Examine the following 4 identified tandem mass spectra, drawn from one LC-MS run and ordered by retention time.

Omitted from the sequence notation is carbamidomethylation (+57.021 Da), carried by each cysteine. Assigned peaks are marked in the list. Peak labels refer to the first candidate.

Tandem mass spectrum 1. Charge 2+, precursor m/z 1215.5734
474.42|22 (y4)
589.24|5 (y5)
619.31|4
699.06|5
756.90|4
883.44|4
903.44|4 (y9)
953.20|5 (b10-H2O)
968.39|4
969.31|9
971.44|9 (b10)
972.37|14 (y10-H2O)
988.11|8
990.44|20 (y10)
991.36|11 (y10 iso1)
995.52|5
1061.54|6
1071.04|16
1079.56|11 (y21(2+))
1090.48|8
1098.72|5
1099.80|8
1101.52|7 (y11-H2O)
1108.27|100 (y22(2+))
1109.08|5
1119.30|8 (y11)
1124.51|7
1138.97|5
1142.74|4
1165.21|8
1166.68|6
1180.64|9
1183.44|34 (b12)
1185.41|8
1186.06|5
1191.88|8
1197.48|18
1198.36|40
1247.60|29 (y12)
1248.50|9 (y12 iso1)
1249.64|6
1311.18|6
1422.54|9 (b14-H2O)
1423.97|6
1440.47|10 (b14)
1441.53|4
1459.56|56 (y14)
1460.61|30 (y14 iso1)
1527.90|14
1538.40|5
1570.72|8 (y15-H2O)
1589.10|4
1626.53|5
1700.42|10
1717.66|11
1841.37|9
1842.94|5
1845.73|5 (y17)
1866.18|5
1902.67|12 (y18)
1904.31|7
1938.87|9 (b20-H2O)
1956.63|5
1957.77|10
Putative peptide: SKGPSAGEQEPDKESGASVDEVAR, probability 99%
Mods: none | Neutral mass: 2429.132 Da

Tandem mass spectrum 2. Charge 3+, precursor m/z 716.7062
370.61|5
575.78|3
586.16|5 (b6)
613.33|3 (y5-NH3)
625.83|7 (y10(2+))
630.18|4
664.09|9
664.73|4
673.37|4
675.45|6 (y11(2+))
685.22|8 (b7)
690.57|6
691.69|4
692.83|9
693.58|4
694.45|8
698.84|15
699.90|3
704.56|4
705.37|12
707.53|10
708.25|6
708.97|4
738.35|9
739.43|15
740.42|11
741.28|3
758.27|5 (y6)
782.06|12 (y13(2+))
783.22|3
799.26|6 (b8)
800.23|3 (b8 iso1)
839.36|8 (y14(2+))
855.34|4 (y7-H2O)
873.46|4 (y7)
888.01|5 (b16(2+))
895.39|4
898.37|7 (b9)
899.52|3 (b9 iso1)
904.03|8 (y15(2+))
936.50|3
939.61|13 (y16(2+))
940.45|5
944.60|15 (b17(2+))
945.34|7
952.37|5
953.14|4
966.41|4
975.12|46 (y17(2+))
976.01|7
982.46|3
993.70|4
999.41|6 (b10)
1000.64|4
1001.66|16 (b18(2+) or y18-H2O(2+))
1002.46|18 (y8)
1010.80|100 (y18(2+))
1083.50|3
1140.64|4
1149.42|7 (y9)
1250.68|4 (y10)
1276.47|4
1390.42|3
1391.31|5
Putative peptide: KAAAEDVNVTFEDQQKINK, probability 99%
Mods: none | Neutral mass: 2147.097 Da

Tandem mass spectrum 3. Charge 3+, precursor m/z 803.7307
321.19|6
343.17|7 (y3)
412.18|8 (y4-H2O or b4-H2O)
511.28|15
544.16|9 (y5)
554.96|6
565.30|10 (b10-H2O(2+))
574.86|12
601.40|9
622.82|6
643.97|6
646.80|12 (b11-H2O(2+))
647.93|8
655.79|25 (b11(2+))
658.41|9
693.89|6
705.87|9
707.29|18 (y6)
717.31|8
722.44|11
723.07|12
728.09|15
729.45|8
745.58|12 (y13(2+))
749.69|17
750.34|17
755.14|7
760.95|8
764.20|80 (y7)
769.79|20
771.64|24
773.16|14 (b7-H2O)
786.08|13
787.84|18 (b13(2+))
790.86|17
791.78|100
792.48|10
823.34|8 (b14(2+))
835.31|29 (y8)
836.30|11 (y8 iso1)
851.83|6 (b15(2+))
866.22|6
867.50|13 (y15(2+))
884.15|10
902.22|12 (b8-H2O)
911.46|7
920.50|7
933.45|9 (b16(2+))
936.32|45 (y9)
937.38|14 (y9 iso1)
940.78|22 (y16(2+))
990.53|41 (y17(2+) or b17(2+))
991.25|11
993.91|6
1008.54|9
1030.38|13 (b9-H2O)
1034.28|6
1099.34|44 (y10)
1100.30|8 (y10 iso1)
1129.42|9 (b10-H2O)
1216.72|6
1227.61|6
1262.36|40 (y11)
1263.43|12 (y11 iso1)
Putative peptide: EDGKVFDEKVYYTAGYNSPVK, probability 99%
Mods: none | Neutral mass: 2408.170 Da

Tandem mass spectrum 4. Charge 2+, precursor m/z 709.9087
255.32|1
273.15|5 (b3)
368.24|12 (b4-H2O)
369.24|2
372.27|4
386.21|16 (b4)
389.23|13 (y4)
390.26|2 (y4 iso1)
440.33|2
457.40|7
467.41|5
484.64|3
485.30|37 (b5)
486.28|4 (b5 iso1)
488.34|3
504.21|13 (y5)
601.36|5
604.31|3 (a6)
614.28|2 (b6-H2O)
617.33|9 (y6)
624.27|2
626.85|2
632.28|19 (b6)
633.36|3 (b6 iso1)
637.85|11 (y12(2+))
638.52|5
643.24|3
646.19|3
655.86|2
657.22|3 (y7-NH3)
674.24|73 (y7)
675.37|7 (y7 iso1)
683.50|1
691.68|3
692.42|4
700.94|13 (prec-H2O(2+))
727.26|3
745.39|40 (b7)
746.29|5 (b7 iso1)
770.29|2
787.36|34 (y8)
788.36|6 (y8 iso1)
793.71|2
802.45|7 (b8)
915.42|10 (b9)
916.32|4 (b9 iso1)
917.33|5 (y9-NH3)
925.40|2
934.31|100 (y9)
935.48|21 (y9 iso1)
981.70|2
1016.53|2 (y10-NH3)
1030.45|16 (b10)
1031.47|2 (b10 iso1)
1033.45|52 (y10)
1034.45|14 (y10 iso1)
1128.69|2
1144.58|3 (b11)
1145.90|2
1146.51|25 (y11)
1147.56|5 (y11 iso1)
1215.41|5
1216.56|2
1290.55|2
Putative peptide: SGKLVFLGLDNAGK, probability 99%
Mods: none | Neutral mass: 1417.803 Da

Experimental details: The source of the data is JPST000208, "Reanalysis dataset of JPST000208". Organism of origin: Homo sapiens. The sample: material: cultured cells; health: colorectal cancer; mixed cell lines: SW480 (non-metastatic) and SW620 (metastatic). Proteolysis: trypsin. Tandem mass spectra were obtained on LTQ Orbitrap Velos. Fragment m/z values are accurate only to about 0.5.